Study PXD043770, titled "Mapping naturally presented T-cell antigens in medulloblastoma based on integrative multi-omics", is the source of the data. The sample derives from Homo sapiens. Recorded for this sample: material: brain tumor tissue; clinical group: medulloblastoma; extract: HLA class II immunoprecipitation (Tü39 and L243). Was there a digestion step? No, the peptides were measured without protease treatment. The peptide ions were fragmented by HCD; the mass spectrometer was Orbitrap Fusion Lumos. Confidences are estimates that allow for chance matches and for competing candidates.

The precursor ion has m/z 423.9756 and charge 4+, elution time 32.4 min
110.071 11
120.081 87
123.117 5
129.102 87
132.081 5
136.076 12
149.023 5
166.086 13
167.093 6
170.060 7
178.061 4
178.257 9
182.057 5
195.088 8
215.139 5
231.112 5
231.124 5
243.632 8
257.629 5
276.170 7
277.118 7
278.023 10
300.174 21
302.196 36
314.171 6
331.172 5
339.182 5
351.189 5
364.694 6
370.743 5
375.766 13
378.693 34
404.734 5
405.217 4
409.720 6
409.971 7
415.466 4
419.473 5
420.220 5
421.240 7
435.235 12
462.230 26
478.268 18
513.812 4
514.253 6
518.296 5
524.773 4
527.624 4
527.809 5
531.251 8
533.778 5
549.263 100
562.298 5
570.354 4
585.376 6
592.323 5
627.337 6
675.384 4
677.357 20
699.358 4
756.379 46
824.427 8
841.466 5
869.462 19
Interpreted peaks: y4 at 462.230, y5 +S at 549.263, y6 +K at 677.357, y6++ at 339.182, y7 +F at 824.427, y9++ +EI at 533.778, y13++++ at 409.720, b2 +GH at 195.088, b3 +R at 351.189, b4 +Y at 514.253, b4++ at 257.629, b5 +I at 627.337, b5++ at 314.171, b6 +E at 756.379, b6++ at 378.693, b7 +I at 869.462, b7++ at 435.235, y5-H2O at 531.251, y9-H2O++ at 524.773, a2 at 167.093, a7 at 841.466, parent-H2O++++ at 419.473, int(FK) at 276.170, int(SSR) at 331.172, int(EIFK) at 518.296, int(RYIE) at 562.298, H immonium at 110.071, F immonium at 120.081, Y immonium at 136.076, y13++++ 13C at 409.971
Interpretation: GHRYIEIFKSSRAE
How sure: firm, 99%
Not ruled out: none
Mods: none
Formula: C75H117N23O22
Calculated mass: 1691.8744 Da
Intensity explained: 59%
Backbone bonds with an ion: 10 of 13
Neutral mass: 1691.873 Da
Order not shown by the fragments: S11-E14